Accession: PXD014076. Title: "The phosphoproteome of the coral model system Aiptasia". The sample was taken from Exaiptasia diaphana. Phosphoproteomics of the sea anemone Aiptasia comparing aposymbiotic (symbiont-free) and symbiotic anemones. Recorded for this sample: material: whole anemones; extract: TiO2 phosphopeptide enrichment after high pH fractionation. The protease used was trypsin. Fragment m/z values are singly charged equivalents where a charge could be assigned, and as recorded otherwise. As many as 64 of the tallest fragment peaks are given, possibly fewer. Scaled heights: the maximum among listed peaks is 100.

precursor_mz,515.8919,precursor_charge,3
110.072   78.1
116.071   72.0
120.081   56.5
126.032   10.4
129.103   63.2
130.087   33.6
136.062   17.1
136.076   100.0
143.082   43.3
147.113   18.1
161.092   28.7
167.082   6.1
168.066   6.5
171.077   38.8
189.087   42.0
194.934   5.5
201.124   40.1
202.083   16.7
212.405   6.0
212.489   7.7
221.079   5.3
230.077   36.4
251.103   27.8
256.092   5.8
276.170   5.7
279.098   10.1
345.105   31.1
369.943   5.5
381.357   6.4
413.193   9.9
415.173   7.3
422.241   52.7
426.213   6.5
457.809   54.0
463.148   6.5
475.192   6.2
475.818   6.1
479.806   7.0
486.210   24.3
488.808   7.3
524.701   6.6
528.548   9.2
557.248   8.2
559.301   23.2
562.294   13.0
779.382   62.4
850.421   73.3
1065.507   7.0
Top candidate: STDNDYAGYHGAFK - very likely
Modifications: none
Calculated mass: 1544.6532 Da
Mass error: +0.4 ppm
Protein match: Transferrin (TF, A0A0N7ANC5)
Location: 205-218
Organism: Exaiptasia diaphana
Residues the ladder does not order: S1-T2, D3-Y6, G8-Y9, G11-F13
Ion assignments: 136.08 = imm. Y, 110.07 = imm. H, 850.42 = y8, 129.10 = y1-H2O, 779.38 = y7, 120.08 = imm. F, 422.24 = y4, 189.09 = b2, 171.08 = b2-H2O, 230.08 = internal DN, 130.09 = y1-NH3, 345.11 = internal DND, 161.09 = a2, 251.10 = internal DY-CO, 559.30 = y5, 147.11 = y1, 202.08 = internal DN-CO, 279.10 = internal DY, 413.19 = internal HGAF, 415.17 = internal GYHG, 276.17 = y2-H2O